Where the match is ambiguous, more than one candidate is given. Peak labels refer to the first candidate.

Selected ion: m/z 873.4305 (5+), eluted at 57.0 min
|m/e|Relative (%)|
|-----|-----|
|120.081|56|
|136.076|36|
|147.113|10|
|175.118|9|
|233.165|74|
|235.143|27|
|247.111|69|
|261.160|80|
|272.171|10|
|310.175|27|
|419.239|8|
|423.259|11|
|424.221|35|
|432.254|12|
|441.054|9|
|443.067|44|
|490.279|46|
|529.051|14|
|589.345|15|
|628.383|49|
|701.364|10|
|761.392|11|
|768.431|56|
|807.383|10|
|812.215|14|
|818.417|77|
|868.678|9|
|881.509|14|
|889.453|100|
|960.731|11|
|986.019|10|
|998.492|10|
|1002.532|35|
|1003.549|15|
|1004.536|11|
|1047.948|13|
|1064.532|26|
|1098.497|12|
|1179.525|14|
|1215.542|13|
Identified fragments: 889.453 y9; 818.417 y8; 120.081 immonium F; 490.279 y4; 136.076 immonium Y; 1002.532 y10; 424.221 internal LFY; 589.345 y5; 761.392 y7; 272.171 y2; 175.118 y1; 419.239 y3
Rank 1: LRERAHDGVHFERLFYVGDGANDFC(+57.02)PMGLLAGGDVAFPR at M+1 (confidence 60%)
Neutral mass: 4362.116 Da (M+1 peak)

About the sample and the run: The sample originates from Homo sapiens. Precursors were fragmented using HCD.